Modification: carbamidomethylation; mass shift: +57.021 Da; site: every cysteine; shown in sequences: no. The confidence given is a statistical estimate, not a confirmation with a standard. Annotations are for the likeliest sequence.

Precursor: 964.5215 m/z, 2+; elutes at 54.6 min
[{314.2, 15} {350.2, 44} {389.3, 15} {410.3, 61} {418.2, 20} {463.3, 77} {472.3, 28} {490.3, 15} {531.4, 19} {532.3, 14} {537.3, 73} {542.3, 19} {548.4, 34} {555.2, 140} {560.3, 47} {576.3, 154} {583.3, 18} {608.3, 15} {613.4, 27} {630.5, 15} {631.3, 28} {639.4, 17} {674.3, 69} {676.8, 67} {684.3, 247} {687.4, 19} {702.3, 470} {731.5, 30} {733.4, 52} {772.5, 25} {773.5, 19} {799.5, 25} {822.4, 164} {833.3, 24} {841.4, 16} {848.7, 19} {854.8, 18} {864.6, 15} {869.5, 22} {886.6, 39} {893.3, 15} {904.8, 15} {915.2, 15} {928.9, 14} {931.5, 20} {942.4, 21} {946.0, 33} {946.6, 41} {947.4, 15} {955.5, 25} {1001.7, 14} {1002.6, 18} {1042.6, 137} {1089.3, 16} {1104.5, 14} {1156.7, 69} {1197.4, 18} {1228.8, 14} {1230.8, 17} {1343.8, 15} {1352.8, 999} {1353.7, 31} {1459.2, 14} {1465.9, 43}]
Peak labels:
y7: 731.5
y10 +PTI: 1042.6
y11 +N: 1156.7
y13 +PV: 1352.8
y13++: 676.8
y14 +I: 1465.9
y14++: 733.4
b3 +GYE: 350.2
b4 +I: 463.3
b5 +I: 576.3
b7 +PV: 772.5
b8 +N: 886.6
b8-NH3: 869.5
a5: 548.4
y13 M+1: 1353.7
Plausible peptides:
- GYEIIPVNPTIDEALGVK (probable, 90%)
Modifications: none; Elemental formula: C88H142N20O28; Calculated mass: 1927.0302 Da; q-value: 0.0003; Source protein: Uncharacterized protein YneT (yneT, Q45065); Residues: 43-60; Measured neutral mass: 1927.028 Da; Stretches of unproven order: G1-E3, P6-V7, P9-I11, D12-K18

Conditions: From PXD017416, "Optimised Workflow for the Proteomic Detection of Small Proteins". Origin (species): Bacillus subtilis subsp. subtilis str. 168. The digest was prepared with trypsin. Peptide fragmentation: CID. Fragment m/z values are accurate only to about 0.5.